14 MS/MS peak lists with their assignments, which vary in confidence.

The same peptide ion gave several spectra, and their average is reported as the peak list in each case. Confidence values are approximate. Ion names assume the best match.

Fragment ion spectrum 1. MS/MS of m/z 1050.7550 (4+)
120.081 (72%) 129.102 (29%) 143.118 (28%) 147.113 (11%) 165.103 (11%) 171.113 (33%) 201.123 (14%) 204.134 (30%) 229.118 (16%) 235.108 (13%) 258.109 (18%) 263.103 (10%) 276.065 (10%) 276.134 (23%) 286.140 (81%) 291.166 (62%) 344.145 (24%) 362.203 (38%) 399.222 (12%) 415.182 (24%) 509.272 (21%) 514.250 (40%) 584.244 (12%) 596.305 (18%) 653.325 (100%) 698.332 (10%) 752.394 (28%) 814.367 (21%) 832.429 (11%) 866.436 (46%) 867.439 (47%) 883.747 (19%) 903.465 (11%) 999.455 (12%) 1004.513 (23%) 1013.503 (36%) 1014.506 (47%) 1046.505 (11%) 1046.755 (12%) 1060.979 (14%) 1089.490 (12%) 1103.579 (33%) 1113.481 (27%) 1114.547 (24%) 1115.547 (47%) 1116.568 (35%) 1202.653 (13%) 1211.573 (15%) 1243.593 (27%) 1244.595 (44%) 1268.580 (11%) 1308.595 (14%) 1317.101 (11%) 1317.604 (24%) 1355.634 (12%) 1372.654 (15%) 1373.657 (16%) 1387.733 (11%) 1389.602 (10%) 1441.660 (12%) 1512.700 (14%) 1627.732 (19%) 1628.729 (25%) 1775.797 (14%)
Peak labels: {"y8": 832.43, "y9": 903.47, "y10": 1004.51, "y11": 1103.58, "y12": 1202.65, "y14": 1387.73, "b2": 276.07, "b20++": 1060.98, "b21++": 1089.49, "b23++": 1211.57, "b25-NH3++": 1317.10, "parent-NH3++++": 1046.51, "imm F": 120.08, "parent-NH3++++ M+1": 1046.76, "b25-NH3++ M+1": 1317.60}
Possible sequences:
1. C[Carbamidomethyl]DKPVVMVGAMRPSTSMSADGPFN[Deamidated]LYNAVVTAADKASANR: 0.65
2. C[Carbamidomethyl]DKPVVMVGAMRPSTSMSADGPFNLYN[Deamidated]AVVTAADKASANR: 0.20

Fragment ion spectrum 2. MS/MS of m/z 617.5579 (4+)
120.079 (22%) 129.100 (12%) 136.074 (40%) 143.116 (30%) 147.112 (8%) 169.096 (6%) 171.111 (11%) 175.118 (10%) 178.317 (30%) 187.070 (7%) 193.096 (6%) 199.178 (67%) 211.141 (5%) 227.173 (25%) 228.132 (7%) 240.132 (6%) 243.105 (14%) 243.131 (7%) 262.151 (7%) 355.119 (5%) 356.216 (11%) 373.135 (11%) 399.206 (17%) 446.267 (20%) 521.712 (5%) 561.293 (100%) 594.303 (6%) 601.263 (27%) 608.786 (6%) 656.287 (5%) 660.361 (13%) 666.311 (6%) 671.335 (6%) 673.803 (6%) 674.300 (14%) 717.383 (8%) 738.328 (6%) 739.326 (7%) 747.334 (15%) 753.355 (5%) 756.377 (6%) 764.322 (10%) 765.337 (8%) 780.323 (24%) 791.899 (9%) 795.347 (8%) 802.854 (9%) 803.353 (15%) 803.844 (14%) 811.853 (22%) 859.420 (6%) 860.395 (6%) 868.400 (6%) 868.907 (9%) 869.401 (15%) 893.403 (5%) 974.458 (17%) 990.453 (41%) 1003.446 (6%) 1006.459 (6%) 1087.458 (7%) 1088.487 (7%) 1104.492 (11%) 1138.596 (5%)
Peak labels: {"y1": 175.12, "y4": 446.27, "y5": 561.29, "y6": 660.36, "b2": 171.11, "b3": 228.13, "b7": 671.34, "b11": 1138.60, "y11-H2O++": 656.29, "a2": 143.12, "PLEYY internal": 666.31, "imm Y": 136.07}
Possible sequences:
1. AVGESVQKPLEYYDNNVN[Deamidated]GTLR: 0.90

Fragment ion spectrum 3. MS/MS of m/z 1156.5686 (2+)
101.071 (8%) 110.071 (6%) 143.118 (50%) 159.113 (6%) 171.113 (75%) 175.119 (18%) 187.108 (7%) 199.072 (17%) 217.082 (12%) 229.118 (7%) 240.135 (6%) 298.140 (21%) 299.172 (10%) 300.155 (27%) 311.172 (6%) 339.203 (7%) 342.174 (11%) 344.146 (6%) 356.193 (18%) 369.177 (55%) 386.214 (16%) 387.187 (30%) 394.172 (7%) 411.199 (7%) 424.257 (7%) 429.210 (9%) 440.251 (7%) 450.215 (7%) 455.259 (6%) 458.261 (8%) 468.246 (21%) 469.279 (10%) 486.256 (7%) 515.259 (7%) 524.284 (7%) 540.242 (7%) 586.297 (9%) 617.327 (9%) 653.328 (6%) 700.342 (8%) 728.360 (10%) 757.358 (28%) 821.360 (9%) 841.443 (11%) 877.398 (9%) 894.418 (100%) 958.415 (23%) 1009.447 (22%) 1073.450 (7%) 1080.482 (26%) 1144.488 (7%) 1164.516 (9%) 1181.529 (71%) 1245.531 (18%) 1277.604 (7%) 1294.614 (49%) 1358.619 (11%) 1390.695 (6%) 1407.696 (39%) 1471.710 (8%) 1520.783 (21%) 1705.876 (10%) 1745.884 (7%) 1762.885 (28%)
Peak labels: {"y1": 175.12, "y3": 450.22, "y7": 821.36, "y8": 958.42, "y9": 1073.45, "y10": 1144.49, "y11": 1245.53, "y12": 1358.62, "y13": 1471.71, "b2": 171.11, "b3": 300.16, "b4": 387.19, "b5": 486.26, "b8": 728.36, "b9": 841.44, "y3-CH4SO": 386.21, "y4-CH4SO": 515.26, "y5-CH4SO": 586.30, "y6-CH4SO": 700.34, "y7-CH4SO": 757.36, "y8-CH4SO": 894.42, "y9-CH4SO": 1009.45, "y10-CH4SO": 1080.48, "y11-CH4SO": 1181.53, "y12-CH4SO": 1294.61, "y13-CH4SO": 1407.70, "y14-CH4SO": 1520.78, "y16-CH4SO": 1705.88, "y17-CH4SO": 1762.89, "b4-H2O": 369.18, "b5-H2O": 468.25, "a2": 143.12, "a5": 458.26, "GQL internal": 299.17, "VGGQ internal": 342.17, "GGQL internal": 356.19, "imm Q": 101.07, "imm H": 110.07}
Possible sequences:
1. AVESVGGQLLITADHGNAEQM[Oxidation]R: 0.99

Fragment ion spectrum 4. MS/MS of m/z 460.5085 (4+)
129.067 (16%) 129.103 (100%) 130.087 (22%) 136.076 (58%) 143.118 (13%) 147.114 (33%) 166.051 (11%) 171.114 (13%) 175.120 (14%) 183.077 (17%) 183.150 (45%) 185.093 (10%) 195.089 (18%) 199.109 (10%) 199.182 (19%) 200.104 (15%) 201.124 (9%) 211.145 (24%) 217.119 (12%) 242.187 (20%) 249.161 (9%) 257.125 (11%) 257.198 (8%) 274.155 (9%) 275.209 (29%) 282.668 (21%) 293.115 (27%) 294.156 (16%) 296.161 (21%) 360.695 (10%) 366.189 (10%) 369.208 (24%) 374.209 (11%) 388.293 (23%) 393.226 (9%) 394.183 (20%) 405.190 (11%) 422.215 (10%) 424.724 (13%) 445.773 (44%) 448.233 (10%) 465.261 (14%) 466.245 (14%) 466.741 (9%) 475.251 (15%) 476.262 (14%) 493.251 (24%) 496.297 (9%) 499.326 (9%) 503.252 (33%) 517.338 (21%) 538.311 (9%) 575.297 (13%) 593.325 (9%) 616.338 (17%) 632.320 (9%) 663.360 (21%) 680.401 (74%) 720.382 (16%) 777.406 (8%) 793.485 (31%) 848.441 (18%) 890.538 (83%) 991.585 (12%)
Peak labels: {"y1": 147.11, "y2": 275.21, "y3": 388.29, "y4": 517.34, "y5": 680.40, "y6": 793.49, "y7": 890.54, "y7++": 445.77, "y8": 991.59, "y8++": 496.30, "b2": 200.10, "b3": 257.13, "b4": 394.18, "b5": 493.25, "b7": 663.36, "b8": 720.38, "b8++": 360.70, "b9": 848.44, "b9++": 424.72, "b10++": 475.25, "y1-H2O": 129.10, "y1-NH3": 130.09, "y2-H2O": 257.20, "y4-H2O": 499.33, "b2-NH3": 183.08, "b6-NH3": 575.30, "b10-H2O++": 466.25, "a4": 366.19, "a5": 465.26, "AG internal": 129.07, "VA-CO internal": 143.12, "VA internal": 171.11, "PL-CO internal": 183.15, "GH internal": 195.09, "TP internal": 199.11, "PL internal": 211.15, "IK internal": 242.19, "YE internal": 293.12, "GHV internal": 294.16, "PLY internal": 374.21, "GHVV internal": 393.23, "QGHV internal": 422.22, "PLYE internal": 503.25, "PLYEI internal": 616.34, "imm Y": 136.08, "b10-H2O++ M+1": 466.74}
Possible sequences:
1. AQGHVVAGQTPLYEIKK: 0.99

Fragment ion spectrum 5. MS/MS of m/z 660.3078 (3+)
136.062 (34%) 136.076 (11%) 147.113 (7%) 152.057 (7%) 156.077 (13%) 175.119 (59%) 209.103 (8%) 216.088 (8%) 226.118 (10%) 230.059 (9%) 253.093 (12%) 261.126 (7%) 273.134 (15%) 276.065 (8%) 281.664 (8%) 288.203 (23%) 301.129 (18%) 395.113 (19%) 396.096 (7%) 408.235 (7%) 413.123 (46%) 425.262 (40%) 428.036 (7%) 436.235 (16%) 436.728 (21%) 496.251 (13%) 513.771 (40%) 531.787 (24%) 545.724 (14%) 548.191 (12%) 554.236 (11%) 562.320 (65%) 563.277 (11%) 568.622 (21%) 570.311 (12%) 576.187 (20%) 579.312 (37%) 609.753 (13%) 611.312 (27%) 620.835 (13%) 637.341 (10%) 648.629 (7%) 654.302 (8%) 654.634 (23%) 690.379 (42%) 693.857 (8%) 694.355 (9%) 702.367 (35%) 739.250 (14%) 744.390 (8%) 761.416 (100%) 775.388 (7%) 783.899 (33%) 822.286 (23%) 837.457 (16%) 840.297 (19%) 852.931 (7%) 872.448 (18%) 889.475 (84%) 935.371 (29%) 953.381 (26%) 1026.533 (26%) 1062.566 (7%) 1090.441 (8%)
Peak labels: {"y1": 175.12, "y2": 288.20, "y3": 425.26, "y4": 562.32, "y4++": 281.66, "y5": 690.38, "y6": 761.42, "y7": 889.48, "y8": 1026.53, "y8++": 513.77, "y9++": 570.31, "y10++": 620.84, "y11++": 702.37, "y12++": 783.90, "y13+++": 568.62, "b2": 276.07, "b3": 413.12, "b4": 576.19, "b5": 739.25, "b6": 840.30, "b7": 953.38, "b8": 1090.44, "b8++": 545.72, "b9++": 609.75, "y3-NH3": 408.24, "y6-NH3": 744.39, "y7-NH3": 872.45, "y7-NH3++": 436.73, "y11-NH3++": 693.86, "y12-NH3++": 775.39, "b3-H2O": 395.11, "b6-H2O": 822.29, "b7-H2O": 935.37, "a4": 548.19, "parent-H2O+++": 654.30, "parent-NH3+++": 654.63, "DH internal": 253.09, "HY-CO internal": 273.13, "HY internal": 301.13, "imm Y": 136.08, "y11-NH3++ M+1": 694.36}
Possible sequences:
1. C[Carbamidomethyl]DHYYTLHQAQHHLR: 0.99

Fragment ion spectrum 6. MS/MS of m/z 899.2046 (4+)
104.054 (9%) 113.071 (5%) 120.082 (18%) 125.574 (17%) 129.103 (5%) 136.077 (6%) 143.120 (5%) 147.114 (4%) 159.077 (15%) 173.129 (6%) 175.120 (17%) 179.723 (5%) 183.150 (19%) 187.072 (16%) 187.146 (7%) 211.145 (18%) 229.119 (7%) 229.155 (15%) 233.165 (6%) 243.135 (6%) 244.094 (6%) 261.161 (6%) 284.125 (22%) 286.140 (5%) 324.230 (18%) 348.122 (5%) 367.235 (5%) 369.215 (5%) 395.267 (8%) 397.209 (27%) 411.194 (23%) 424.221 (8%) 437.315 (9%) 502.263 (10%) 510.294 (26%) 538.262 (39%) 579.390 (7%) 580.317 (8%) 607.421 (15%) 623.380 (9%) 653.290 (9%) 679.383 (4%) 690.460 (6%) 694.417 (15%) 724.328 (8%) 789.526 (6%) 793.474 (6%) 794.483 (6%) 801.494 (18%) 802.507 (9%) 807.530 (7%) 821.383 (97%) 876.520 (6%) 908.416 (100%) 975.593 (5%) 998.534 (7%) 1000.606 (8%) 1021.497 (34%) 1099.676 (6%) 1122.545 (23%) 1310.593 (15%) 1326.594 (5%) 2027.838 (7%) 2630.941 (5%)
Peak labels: {"y1": 175.12, "y4": 538.26, "y5": 653.29, "y6": 724.33, "y7": 821.38, "y7++": 411.19, "y8": 908.42, "y9": 1021.50, "y10": 1122.55, "b2": 187.07, "b3": 284.13, "b4": 397.21, "b5": 510.29, "b6": 623.38, "b7": 694.42, "b9-H2O": 876.52, "b10-H2O": 975.59, "a2": 159.08, "a4": 369.22, "PL-CO internal": 183.15, "PL internal": 211.15, "DL internal": 229.12, "DLG internal": 286.14, "PLL internal": 324.23, "M[Oxidation]EA internal": 348.12, "APLL internal": 395.27, "PLLI internal": 437.32, "PLLIAV internal": 607.42, "imm M": 104.05, "imm Y": 136.08}
Possible sequences:
1. DAPLLIAVTVLTSM[Oxidation]EASDLVDLGMTLSPADYAER: 0.60
2. DAPLLIAVTVLTSMEASDLVDLGM[Oxidation]TLSPADYAER: 0.30

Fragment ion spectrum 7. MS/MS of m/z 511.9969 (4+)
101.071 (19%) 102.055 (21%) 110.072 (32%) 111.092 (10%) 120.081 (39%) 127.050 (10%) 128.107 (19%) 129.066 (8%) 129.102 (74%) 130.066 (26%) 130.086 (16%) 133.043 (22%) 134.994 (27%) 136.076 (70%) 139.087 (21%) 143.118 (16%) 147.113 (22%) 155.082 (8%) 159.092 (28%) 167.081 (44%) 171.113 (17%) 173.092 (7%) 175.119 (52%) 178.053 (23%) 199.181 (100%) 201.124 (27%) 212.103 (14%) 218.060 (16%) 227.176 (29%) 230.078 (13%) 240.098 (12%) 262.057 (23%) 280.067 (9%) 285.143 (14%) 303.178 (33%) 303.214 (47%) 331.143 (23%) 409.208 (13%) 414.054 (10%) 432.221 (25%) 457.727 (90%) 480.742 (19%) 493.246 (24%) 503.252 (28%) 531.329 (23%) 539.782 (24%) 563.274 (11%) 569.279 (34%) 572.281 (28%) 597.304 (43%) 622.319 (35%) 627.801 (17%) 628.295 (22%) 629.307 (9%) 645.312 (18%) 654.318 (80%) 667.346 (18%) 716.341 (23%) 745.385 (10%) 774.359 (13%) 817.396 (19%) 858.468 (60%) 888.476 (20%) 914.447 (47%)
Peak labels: {"y1": 175.12, "y2": 303.18, "y3": 432.22, "y4": 569.28, "y4++": 285.14, "y5": 716.34, "y6": 817.40, "y7": 914.45, "y7++": 457.73, "y8++": 493.25, "y10++": 572.28, "b2": 218.06, "b3": 331.14, "b5": 645.31, "b6": 774.36, "y10-H2O++": 563.27, "y11-NH3++": 627.80, "b5-NH3": 628.30, "a1": 133.04, "imm Q": 101.07, "imm E": 102.06, "imm H": 110.07, "imm F": 120.08, "imm W": 159.09, "b5-NH3 M+1": 629.31}
Possible sequences:
1. C[Carbamidomethyl]GIKWEQGTAPTFHEQR: 0.99

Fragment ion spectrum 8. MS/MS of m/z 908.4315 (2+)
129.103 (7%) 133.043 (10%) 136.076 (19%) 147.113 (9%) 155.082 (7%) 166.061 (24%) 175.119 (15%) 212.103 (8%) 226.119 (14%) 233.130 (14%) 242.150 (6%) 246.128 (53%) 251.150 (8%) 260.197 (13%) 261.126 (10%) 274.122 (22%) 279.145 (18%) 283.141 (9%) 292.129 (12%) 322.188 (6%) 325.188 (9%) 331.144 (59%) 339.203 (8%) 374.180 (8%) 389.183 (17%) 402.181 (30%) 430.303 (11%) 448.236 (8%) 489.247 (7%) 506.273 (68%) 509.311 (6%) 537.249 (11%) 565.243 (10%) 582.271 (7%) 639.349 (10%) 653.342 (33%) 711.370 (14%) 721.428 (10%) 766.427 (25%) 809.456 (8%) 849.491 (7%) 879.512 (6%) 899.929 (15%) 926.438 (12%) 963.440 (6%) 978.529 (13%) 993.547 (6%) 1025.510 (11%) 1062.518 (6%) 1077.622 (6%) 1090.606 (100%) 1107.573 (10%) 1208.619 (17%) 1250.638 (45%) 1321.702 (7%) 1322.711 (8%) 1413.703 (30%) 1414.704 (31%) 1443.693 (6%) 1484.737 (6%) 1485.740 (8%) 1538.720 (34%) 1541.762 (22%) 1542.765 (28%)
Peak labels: {"y1": 175.12, "y4": 506.27, "y5": 653.34, "y6": 766.43, "y7": 879.51, "b2": 274.12, "b3": 331.14, "b4": 402.18, "b5": 565.24, "y4-NH3": 489.25, "a1": 133.04, "a2": 246.13, "a5": 537.25, "parent-NH3++": 899.93, "PY-CO internal": 233.13, "LGA internal": 242.15, "PY internal": 261.13, "GAY internal": 292.13, "imm Y": 136.08}
Possible sequences:
1. C[Carbamidomethyl]LGAYC[Carbamidomethyl]PN[Deamidated]ILFPYAR: 0.99

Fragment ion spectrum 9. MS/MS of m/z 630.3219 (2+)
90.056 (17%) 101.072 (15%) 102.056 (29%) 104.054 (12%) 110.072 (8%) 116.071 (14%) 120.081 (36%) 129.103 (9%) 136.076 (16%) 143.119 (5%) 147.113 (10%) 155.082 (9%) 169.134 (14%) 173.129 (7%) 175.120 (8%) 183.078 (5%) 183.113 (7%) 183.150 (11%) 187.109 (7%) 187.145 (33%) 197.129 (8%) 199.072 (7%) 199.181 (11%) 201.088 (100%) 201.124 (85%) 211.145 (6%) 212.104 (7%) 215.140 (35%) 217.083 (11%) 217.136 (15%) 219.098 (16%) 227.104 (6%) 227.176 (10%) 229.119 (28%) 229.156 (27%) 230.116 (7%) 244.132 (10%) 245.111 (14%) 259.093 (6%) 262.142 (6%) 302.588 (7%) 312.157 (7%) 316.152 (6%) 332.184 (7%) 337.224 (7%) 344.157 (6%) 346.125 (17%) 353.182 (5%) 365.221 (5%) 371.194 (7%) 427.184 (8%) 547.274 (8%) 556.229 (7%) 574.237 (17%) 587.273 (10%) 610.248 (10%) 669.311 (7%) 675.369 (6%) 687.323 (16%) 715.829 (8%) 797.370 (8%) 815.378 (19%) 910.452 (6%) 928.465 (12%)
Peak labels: {"y1": 90.06, "y2": 219.10, "y3": 332.18, "b2": 229.12, "b3": 316.15, "b5": 574.24, "b6": 687.32, "b7": 815.38, "b8": 928.47, "y2-H2O": 201.09, "b4-H2O": 427.18, "b5-H2O": 556.23, "b6-H2O": 669.31, "b7-H2O": 797.37, "b8-H2O": 910.45, "a2": 201.12, "SEE internal": 346.13, "ELQ-H2O internal": 353.18, "ELQ internal": 371.19, "imm Q": 101.07, "imm E": 102.06}
Possible sequences:
1. DLSEELQILEA: 0.99

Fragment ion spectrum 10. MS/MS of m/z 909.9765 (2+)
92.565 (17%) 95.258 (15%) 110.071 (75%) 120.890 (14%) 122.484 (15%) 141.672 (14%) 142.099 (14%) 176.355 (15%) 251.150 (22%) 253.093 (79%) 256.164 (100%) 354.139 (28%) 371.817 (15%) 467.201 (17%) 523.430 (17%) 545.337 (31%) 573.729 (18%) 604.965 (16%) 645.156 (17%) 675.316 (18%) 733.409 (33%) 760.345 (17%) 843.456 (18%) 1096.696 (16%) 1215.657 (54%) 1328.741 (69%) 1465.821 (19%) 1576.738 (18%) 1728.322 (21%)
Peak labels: {"y4": 545.34, "y10": 1215.66, "y11": 1328.74, "y12": 1465.82, "y12++": 733.41, "b2": 253.09, "b3": 354.14, "b6": 675.32, "y14-H2O++": 843.46, "HL internal": 251.15, "imm H": 110.07}
Possible sequences:
1. DHTHLALNKEDEKIR: 0.90

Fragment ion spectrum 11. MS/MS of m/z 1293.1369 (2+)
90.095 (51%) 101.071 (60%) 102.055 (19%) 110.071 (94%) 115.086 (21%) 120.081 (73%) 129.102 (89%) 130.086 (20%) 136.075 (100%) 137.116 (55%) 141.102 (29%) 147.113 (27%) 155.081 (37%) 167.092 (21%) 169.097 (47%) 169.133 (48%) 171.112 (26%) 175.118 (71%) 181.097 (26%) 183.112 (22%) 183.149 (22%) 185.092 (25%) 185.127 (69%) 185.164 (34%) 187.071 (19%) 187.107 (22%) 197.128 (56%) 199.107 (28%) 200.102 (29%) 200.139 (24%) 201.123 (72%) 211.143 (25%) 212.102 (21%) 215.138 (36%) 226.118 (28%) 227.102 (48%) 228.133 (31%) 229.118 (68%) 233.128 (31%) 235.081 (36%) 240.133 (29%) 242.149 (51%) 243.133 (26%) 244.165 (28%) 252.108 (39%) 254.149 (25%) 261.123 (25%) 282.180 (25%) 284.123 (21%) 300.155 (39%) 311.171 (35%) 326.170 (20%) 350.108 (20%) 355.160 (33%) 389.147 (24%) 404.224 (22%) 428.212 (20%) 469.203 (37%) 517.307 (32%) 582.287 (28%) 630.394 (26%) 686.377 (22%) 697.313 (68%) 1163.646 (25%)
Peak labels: {"y1": 175.12, "y3": 404.22, "y4": 517.31, "y5": 630.39, "y10": 1163.65, "b2": 229.12, "b3": 300.16, "b4": 428.21, "a2": 201.12, "GPE internal": 284.12, "C[Carbamidomethyl]VE internal": 389.15, "imm Q": 101.07, "imm E": 102.06, "imm H": 110.07, "imm Y": 136.08}
Possible sequences:
1. DLAQC[Carbamidomethyl]VEISN[Deamidated]QYGPEHLIIQTR: 0.90

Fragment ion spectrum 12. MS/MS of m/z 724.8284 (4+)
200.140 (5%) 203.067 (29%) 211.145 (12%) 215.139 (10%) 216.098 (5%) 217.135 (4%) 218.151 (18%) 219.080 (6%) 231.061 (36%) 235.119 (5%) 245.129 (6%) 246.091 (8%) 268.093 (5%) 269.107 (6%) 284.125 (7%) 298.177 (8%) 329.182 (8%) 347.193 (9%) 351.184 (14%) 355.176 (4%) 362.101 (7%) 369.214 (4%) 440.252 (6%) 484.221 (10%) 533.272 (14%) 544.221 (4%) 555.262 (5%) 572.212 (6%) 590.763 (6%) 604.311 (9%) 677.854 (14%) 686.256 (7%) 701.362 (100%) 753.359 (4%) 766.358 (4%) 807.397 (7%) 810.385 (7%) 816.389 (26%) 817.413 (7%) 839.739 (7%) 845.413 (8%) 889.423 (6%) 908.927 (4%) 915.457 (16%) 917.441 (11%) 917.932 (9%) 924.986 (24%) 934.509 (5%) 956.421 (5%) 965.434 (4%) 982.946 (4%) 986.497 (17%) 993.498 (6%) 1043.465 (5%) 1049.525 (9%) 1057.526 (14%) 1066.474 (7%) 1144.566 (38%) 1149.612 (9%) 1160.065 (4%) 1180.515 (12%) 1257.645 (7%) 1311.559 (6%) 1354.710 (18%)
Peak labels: {"y2": 218.15, "y3": 347.19, "y4": 533.27, "y5": 604.31, "y6": 701.36, "y6++": 351.18, "y7": 816.39, "y8": 915.46, "y9": 986.50, "y10": 1057.53, "y11": 1144.57, "y12": 1257.65, "y13": 1354.71, "y13++": 677.85, "y17++": 924.99, "y21++": 1160.07, "y22+++": 807.40, "y24+++": 889.42, "b2": 231.06, "b3": 362.10, "y2-H2O": 200.14, "y3-H2O": 329.18, "a2": 203.07, "PL internal": 211.15, "PF-CO internal": 217.14, "HP internal": 235.12, "PF internal": 245.13, "MH internal": 269.11, "DPA internal": 284.13, "PLS internal": 298.18, "PAW internal": 355.18, "PLSA internal": 369.21, "PLSAA internal": 440.25, "PAWE internal": 484.22, "PAWEA internal": 555.26}
Possible sequences:
1. DDMN[Deamidated]TSDMHPFIHPLSAAVDPAWEAK: 0.99

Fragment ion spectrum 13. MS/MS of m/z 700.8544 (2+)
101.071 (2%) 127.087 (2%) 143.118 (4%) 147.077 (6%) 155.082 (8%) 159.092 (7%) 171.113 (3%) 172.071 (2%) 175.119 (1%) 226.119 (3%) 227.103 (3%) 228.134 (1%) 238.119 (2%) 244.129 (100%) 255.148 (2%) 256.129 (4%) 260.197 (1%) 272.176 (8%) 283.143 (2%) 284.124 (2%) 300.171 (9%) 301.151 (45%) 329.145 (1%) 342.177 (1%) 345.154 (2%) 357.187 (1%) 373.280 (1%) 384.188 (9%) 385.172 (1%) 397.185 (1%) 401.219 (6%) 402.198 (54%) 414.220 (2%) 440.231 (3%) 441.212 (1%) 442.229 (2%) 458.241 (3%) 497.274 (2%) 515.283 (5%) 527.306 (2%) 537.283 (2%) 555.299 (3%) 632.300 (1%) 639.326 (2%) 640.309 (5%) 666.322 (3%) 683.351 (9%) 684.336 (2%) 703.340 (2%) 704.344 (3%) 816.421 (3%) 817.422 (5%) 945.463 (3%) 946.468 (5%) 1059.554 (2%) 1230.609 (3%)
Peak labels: {"y1": 175.12, "y6": 704.34, "y7": 817.42, "y8": 946.47, "y9": 1059.55, "y11": 1230.61, "b2": 171.11, "b3": 228.13, "b4": 342.18, "a2": 143.12}
Possible sequences:
1. AVGNLELAN[Deamidated]DEVR: 0.50
2. AVGN[Deamidated]LELANDEVR: 0.40

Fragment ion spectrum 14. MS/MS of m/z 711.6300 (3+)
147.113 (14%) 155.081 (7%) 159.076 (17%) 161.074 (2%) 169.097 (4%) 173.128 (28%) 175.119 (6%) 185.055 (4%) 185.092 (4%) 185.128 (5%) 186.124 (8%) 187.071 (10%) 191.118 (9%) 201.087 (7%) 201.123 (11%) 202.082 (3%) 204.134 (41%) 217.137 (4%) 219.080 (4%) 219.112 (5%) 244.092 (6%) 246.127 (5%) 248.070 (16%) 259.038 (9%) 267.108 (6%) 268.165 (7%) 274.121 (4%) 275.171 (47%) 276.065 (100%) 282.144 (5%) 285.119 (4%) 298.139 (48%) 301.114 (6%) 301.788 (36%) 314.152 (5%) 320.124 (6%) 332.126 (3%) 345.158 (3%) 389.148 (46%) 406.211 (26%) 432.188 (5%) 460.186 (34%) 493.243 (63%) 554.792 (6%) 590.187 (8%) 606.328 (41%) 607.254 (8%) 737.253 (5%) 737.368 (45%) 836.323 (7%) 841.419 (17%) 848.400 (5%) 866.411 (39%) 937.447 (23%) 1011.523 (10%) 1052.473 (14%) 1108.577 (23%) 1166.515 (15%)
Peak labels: {"y1": 147.11, "y2": 204.13, "y3": 275.17, "y4": 406.21, "y5": 493.24, "y6": 606.33, "y7": 737.37, "y8": 866.41, "y9": 937.45, "y10": 1052.47, "y11": 1166.52, "b2": 276.07, "b3": 389.15, "b4": 460.19, "b5": 607.25, "b8": 836.32, "y2-H2O": 186.12, "y8-H2O": 848.40, "a2": 248.07, "a4": 432.19, "DA-CO internal": 159.08, "LS-CO internal": 173.13, "IA internal": 185.13, "DA internal": 187.07, "AF-CO internal": 191.12, "AE internal": 201.09, "LS internal": 201.12, "SM internal": 219.08, "AF internal": 219.11, "C[Carbamidomethyl]I-CO internal": 246.13, "C[Carbamidomethyl]I internal": 274.12, "NDA internal": 301.11, "FGD internal": 320.12, "AEM internal": 332.13, "C[Carbamidomethyl]IA internal": 345.16}
Possible sequences:
1. DC[Carbamidomethyl]IAFGDGMNDAEMLSMAGK: 0.99

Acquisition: The sample derives from Escherichia coli. The fragments were produced by HCD.